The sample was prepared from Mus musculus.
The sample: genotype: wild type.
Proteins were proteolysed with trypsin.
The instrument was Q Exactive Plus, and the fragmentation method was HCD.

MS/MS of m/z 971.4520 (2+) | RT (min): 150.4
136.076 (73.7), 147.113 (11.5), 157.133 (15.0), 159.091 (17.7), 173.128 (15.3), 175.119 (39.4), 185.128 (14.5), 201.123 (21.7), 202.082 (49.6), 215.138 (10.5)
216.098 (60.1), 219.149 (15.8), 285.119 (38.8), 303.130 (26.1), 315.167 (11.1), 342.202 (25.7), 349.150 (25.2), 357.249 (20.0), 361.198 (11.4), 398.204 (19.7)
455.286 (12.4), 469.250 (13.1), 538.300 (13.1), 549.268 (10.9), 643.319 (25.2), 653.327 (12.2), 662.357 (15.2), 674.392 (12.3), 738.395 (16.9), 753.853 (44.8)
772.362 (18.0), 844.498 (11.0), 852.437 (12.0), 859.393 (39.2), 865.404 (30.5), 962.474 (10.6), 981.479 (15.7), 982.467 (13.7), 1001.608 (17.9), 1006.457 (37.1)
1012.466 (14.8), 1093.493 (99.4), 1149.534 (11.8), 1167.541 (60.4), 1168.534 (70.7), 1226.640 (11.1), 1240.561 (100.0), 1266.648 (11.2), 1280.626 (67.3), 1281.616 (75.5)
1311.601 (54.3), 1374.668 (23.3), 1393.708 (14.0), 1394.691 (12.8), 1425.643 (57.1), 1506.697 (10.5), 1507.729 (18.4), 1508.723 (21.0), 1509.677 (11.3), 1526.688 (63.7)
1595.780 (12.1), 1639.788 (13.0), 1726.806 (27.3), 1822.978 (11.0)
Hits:
1. SQSLTNAFSFSESSFFR - 99%
Mods: none
Chemical formula: C87H124N22O29
Monoisotopic mass: 1940.8905 Da
Bonds covered: 12 of 16
Source protein: Synapsin-2 (Syn2, Q64332)
Protein's organism: Mus musculus
Measured neutral mass: 1940.889 Da
Order not shown by the fragments: S1-Q2, S13-F16
Fragment matches:
| m/z | ion |
|---|---|
| 1240.561 | y10 |
| 1093.493 | y9 |
| 1526.688 | y13 |
| 216.098 | b2 |
| 1425.643 | y12 |
| 1311.601 | y11 |
| 175.119 | y1 |
| 859.393 | y7 |
| 285.119 | b3-H2O |
| 1006.457 | y8 |
| 1726.806 | y15 |
| 303.130 | b3 |
| 643.319 | y5 |
| 201.123 | int(SL) |
| 398.204 | b4-H2O |
| 772.362 | y6 |
| 173.128 | int(SL-CO) |
| 1639.788 | y14 |
| 215.138 | int(LT) |